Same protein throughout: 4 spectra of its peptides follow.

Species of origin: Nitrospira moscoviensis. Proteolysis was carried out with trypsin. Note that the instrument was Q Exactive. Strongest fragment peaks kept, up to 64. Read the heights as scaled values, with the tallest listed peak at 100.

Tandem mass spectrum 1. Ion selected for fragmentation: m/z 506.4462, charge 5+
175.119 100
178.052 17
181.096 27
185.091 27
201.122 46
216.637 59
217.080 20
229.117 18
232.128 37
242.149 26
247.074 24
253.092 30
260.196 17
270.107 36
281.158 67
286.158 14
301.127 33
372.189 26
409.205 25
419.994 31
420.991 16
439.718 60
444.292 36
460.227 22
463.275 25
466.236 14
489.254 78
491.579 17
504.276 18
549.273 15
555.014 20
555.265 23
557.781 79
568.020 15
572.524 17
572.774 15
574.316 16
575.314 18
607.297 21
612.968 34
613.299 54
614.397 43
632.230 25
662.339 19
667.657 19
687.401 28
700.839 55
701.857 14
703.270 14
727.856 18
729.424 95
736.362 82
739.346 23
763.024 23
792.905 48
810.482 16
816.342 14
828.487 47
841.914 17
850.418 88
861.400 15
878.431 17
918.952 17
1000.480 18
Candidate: AGIASEYHDIAGTQHVTTDETRR - secure, 99%
Annotation:
y1 175.119
int(VT) 201.122
y3(2+) 216.637
int(SE) 217.080
int(DI) 229.117
b3 242.149
int(HD) 253.092
y4(2+) 281.158
int(YH) 301.127
y9(3+) 372.189
y7(2+) 439.718
int(TQHV) 466.236
y8(2+) 489.254
y9-NH3(2+) 549.273
y9(2+) 557.781
y16(3+) 612.968
y10-NH3(2+) 613.299
y12(2+) 700.839
y13-NH3(2+) 727.856
y13(2+) 736.362
y19(3+) 739.346
y20(3+) 763.024
y14(2+) 792.905
y15(2+) 850.418
y7-NH3 861.400
y7 878.431
y16(2+) 918.952
y17(2+) 1000.480
Likely also present: SPVDGIVVAR/2 at m/z 506.79, with b2 185.091, y4 444.292, y6 614.397, y7 729.424, y8 828.487

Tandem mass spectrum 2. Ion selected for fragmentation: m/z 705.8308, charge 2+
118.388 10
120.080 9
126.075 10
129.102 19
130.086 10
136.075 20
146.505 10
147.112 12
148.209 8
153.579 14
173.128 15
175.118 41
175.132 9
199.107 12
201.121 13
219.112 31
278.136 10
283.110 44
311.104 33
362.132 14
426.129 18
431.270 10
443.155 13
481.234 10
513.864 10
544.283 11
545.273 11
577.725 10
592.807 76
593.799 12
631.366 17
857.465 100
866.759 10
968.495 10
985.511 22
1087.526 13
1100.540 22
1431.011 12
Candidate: M(ox)YDQPETELLR - secure, 99%
Annotation:
immonium Y 136.075
y1 175.118
a2 283.110
b2 311.104
b3-CH4SO 362.132
b3 426.129
y5 631.366
y7 857.465
y8-NH3 968.495
y8 985.511
y9 1100.540

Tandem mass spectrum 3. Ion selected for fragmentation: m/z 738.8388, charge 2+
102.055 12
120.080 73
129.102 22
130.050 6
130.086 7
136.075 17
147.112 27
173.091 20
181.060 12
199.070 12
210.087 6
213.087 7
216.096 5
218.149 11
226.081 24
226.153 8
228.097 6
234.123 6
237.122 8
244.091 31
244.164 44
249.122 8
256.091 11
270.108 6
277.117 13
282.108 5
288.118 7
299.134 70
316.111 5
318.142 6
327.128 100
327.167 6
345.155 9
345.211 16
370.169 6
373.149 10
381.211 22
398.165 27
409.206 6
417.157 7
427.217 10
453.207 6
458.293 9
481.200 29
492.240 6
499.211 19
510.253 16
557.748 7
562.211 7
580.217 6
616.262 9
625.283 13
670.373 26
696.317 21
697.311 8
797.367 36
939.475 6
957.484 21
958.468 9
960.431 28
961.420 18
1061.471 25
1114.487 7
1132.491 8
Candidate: ENFEGTEPDLTPK - probable, 90%
Annotation:
a1 102.055
immonium F 120.080
y1-H2O 129.102
y1-NH3 130.086
y1 147.112
a2 216.096
b2-H2O 226.081
y2-H2O 226.153
b2 244.091
y2 244.164
int(EGT-H2O) 270.108
int(EGT) 288.118
y3 345.211
b3-H2O 373.149
int(EGTE) 417.157
int(PDLT) 427.217
y4 458.293
y6 670.373
y9-H2O 939.475
y9 957.484
Likely also present: QSGAATYTADEYAK/2 at m/z 738.34, with y2 218.149, y3 381.211, y4 510.253, y5 625.283, y6 696.317, y7 797.367, y8 960.431, y9 1061.471

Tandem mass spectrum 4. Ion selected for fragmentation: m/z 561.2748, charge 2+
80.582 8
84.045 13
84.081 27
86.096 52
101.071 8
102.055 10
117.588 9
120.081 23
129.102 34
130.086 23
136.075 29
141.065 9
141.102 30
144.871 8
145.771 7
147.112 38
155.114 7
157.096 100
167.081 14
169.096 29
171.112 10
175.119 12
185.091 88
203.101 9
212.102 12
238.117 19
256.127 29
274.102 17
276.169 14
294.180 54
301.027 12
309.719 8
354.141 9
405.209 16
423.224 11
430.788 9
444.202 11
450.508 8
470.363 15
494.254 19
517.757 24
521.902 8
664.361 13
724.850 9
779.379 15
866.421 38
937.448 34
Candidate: SPASDAVAEFK - secure, 99%
Annotation:
immonium E-H2O 84.045
immonium K-NH3 84.081
immonium E 102.055
immonium F 120.081
y1-H2O 129.102
y1-NH3 130.086
int(PA-CO) 141.102
y1 147.112
a2 157.096
b2-H2O 167.081
int(PA) 169.096
int(AV) 171.112
b2 185.091
b3-H2O 238.117
b3 256.127
int(ASD) 274.102
y2-H2O 276.169
y2 294.180
y3-H2O 405.209
y3 423.224
y4 494.254
y10(2+) 517.757
y6 664.361
y7 779.379
y8 866.421
y9 937.448

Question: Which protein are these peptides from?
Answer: 4-alpha-glucanotransferase (malQ, A0A0K2G9G5).

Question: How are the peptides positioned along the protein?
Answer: MYDQPETELLR (1-11), AGIASEYHDIAGTQHVTTDETRR (17-39), ENFEGTEPDLTPK (320-332), SPASDAVAEFK (382-392).

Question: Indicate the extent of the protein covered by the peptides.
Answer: 8% of the sequence (58 out of 749 residues).